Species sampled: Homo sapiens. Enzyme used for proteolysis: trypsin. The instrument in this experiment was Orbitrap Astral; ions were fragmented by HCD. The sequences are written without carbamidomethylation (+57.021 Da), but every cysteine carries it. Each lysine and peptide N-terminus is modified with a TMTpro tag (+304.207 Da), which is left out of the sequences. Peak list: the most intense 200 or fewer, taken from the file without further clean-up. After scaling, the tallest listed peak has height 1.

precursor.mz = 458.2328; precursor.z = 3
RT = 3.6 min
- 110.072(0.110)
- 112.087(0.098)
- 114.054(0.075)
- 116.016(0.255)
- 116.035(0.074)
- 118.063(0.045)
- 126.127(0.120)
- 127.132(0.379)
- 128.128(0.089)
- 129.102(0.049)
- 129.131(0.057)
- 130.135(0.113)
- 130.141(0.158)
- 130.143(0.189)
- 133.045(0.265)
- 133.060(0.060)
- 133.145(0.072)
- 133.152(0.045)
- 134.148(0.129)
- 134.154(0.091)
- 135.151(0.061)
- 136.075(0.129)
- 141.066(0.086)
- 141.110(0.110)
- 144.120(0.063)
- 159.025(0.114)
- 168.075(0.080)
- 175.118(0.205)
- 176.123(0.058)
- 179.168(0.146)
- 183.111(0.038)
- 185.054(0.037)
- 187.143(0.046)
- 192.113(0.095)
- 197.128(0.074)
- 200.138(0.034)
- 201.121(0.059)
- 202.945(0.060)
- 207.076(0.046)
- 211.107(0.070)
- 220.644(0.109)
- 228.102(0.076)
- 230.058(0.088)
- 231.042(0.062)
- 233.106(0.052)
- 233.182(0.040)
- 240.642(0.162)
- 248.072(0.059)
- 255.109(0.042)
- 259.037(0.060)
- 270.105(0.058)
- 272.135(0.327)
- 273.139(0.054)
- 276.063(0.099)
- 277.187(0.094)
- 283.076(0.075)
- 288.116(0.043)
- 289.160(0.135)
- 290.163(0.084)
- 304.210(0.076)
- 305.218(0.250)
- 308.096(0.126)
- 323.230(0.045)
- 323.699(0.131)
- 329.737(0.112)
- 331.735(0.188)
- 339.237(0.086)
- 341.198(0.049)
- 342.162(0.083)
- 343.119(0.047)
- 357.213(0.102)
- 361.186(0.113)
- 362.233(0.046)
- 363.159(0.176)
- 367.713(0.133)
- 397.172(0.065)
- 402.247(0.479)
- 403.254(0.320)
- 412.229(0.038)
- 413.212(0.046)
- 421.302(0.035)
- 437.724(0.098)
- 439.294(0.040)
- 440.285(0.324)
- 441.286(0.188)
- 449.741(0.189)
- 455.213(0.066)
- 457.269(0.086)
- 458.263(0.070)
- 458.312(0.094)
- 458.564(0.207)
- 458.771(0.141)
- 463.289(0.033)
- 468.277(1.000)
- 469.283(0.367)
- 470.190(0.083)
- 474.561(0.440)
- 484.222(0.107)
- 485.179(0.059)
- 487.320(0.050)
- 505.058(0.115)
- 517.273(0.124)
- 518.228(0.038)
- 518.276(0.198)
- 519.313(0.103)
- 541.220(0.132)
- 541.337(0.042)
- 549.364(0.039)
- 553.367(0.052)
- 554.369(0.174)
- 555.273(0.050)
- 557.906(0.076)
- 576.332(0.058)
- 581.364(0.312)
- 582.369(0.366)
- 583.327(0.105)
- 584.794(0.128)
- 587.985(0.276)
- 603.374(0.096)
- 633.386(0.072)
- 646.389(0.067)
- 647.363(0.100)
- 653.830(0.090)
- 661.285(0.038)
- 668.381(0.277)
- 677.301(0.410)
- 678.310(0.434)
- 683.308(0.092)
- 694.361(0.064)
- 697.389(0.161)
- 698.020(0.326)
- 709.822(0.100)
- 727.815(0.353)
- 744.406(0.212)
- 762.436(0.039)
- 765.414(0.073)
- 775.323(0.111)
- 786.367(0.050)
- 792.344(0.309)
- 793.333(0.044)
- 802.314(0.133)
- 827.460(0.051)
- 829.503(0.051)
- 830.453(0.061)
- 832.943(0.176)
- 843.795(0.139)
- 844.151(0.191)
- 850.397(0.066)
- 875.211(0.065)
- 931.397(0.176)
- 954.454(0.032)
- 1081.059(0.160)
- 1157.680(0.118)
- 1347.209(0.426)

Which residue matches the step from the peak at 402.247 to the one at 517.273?
For a gap of 115.026, the match is aspartate (D), with residue mass 115.027.

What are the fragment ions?
b1 at 468.277, y3 at 402.247, y5 at 677.301, tag reporter at 127.132, b1 isotope at 469.283, y2-17 at 272.135, a1 at 440.285, b2 at 581.364, y6 at 792.344, a3 at 668.381, imm. C(cam) at 133.045, y1 at 175.118, tag reporter at 130.143, a1 isotope at 441.286, tag reporter at 130.141, y2 at 289.160, tag reporter at 134.148, imm. Y at 136.075, y4 at 517.273, tag reporter at 126.127, tag reporter at 130.135, imm. R-17 at 112.087, tag reporter at 134.154, tag reporter at 128.128, tag reporter at 133.145, tag reporter at 135.151, y1 isotope at 176.123, tag reporter at 129.131, y2-17 isotope at 273.139, a2 at 553.367, tag reporter at 133.152

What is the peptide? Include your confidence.
YIDCDLNR
Probability correct: 99%

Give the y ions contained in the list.
y1, y2, y3, y4, y5 and y6.

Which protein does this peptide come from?
Aspartoacylase (ASPA, P45381), residues 64 to 71.

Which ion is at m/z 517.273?
The peak at m/z 517.273 is y4: the last 4 residues (DLNR), charge 1+.